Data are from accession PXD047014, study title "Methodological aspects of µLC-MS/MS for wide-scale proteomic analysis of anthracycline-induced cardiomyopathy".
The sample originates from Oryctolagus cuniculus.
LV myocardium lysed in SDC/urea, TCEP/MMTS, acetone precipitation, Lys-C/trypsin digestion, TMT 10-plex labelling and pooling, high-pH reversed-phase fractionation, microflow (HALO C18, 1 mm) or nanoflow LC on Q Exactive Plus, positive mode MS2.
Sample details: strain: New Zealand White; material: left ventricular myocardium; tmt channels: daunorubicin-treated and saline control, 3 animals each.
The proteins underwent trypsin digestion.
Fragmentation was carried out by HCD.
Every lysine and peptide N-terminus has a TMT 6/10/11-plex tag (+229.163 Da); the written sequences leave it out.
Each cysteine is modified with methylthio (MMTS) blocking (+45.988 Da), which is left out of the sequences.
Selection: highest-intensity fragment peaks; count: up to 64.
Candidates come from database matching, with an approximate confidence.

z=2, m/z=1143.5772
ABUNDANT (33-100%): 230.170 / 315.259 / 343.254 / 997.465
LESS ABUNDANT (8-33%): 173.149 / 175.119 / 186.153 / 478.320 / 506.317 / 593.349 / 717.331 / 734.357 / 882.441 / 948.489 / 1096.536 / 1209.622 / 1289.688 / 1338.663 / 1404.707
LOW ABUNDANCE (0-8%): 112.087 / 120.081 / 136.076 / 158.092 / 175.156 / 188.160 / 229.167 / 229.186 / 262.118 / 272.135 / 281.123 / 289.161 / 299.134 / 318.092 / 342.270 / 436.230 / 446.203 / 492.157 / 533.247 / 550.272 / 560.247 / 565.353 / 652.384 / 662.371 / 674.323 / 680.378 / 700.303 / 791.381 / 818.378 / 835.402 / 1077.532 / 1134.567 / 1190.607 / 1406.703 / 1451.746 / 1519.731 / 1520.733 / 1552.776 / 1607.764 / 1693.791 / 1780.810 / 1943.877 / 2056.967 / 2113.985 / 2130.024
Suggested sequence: LYSSSDDVIELTPSNFNR, 99%
Molecular formula: C97[13C]4H157N24[15N]O35
Precursor mass error: +0.9 ppm
Cleavages seen: 16 of 17
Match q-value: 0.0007
Protein match: Protein disulfide-isomerase A6 (PDIA6, G1T4H3)
Protein's organism: Oryctolagus cuniculus
Precursor neutral mass: 2285.140 Da
Termini: one end was not made by the enzyme
Fragment matches:
  112.087 immonium R-NH3
  120.081 immonium F
  136.076 immonium Y
  158.092 y_1-NH3
  175.119 y_1
  230.170 tag ion
  262.118 internal NF
  272.135 y_2-NH3
  281.123 internal PSN-H2O
  289.161 y_2
  299.134 internal PSN
  315.259 a_1
  318.092 internal SDD
  343.254 b_1
  436.230 y_3
  446.203 internal PSNF
  478.320 a_2
  506.317 b_2
  533.247 y_4-NH3
  550.272 y_4
  560.247 internal PSNFN
  565.353 a_3
  593.349 b_3
  652.384 a_4
  662.371 b_4-H2O
  680.378 b_4
  717.331 y_6-NH3
  734.357 y_6
  818.378 y_7-NH3
  835.402 y_7
  882.441 b_6
  948.489 y_8
  997.465 b_7
  1077.532 y_9
  1096.536 b_8
  1134.567 precursor-H2O++
  1190.607 y_10
  1209.622 b_9
  1289.688 y_11
  1338.663 b_10
  1404.707 y_12
  1451.746 b_11
  1519.731 y_13
  1520.733 y_13 M+1
  1552.776 b_12
  1693.791 y_15
  1943.877 y_17